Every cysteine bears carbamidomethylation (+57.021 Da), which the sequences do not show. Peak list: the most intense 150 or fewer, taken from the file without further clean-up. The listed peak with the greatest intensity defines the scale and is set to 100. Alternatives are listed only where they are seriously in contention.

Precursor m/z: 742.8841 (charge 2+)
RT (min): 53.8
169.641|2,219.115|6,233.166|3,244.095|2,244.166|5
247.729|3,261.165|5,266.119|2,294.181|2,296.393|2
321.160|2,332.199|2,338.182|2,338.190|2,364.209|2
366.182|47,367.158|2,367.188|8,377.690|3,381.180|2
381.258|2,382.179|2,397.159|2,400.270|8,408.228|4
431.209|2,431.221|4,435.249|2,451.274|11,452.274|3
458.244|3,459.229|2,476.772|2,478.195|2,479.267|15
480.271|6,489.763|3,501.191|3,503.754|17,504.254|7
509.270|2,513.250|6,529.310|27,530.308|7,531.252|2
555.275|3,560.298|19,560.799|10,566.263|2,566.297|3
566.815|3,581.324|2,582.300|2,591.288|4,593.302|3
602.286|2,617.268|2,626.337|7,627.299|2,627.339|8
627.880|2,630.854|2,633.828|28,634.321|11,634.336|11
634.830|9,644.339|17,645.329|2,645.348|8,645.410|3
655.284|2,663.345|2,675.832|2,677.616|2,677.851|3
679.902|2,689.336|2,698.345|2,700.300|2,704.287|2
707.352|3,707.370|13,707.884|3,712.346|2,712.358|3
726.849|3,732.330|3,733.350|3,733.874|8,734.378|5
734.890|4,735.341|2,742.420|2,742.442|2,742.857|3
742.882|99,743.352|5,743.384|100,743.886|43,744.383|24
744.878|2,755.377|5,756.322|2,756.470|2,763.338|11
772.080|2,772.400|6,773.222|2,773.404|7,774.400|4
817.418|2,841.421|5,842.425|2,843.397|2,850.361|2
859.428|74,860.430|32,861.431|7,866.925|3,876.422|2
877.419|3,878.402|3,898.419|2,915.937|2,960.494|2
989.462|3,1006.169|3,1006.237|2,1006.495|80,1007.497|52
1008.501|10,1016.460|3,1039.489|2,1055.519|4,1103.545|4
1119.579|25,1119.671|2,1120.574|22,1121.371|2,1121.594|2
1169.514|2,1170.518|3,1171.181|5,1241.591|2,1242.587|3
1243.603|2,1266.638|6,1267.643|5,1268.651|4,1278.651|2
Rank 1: AFFIFSQDERPK [high]
Modifications: none; Formula: C70H101N17O19; Monoisotopic mass: 1483.7460 Da; Mass error: +5.2 ppm; Cleavages seen: 10 of 11; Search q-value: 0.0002; Precursor neutral mass: 1483.754 Da
Interpreted peaks: 244.17: y(2) | 400.27: y(3) | 529.31: y(4) | 644.34: y(5) | 772.40: y(6) | 859.43: y(7) | 1006.50: y(8) | 503.75: y(8)(2+) | 1119.58: y(9) | 560.30: y(9)(2+) | 1266.64: y(10) | 633.83: y(10)(2+) | 707.37: y(11)(2+) | 219.12: b(2) | 366.18: b(3) | 479.27: b(4) | 626.34: b(5) | 841.42: b(7) | 1241.59: b(10) | 755.38: y(6)-NH3 | 377.69: y(6)-H2O(2+) | 989.46: y(8)-NH3 | 338.19: a(3) | 451.27: a(4) | 733.87: p-H2O(2+) | 742.88: p(2+) | 244.10: QD internal | 408.23: FFI internal | 478.20: FSQD internal | 367.19: b(3)+i | 452.27: a(4)+i | 480.27: b(4)+i | 504.25: y(8)(2+)+i | 560.80: y(9)(2+)+i | 645.35: y(5)+i | 734.38: p-H2O(2+)+i | 743.38: p(2+)+i | 743.89: p(2+)+2i | 744.38: p(2+)+3i | 842.43: b(7)+i | 860.43: y(7)+i | 861.43: y(7)+2i | 1007.50: y(8)+i | 1008.50: y(8)+2i | 1120.57: y(9)+i | 1242.59: b(10)+i | 1267.64: y(10)+i | 1268.65: y(10)+2i

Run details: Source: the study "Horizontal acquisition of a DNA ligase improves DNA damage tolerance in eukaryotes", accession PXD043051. organism=Adineta vaga. Sample conditions: material: whole animal soluble protein extract. Protein digestion was performed with trypsin. Mass spectrometer: timsTOF Pro.